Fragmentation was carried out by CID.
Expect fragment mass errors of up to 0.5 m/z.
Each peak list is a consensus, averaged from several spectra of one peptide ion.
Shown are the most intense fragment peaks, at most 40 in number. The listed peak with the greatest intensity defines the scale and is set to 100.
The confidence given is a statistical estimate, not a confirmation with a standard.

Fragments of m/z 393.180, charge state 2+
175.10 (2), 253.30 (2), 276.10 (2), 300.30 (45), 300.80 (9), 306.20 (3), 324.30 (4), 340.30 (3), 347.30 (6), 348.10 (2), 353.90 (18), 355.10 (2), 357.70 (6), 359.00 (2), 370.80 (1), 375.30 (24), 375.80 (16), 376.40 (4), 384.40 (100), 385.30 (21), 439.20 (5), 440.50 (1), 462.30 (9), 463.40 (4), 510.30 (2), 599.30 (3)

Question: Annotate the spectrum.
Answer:
y1 175.10
y3 347.30
y4 462.30
y5 599.30
y5²⁺ 300.30
y6²⁺ 357.70
b3 324.30
b4 439.20
b5 510.30
b3-H2O 306.20
parent-H2O²⁺ 384.40

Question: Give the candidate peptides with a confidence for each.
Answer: ADHDATR
Estimated probability: 0.99

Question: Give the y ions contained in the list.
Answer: y1, y3, y4, y5 and y6.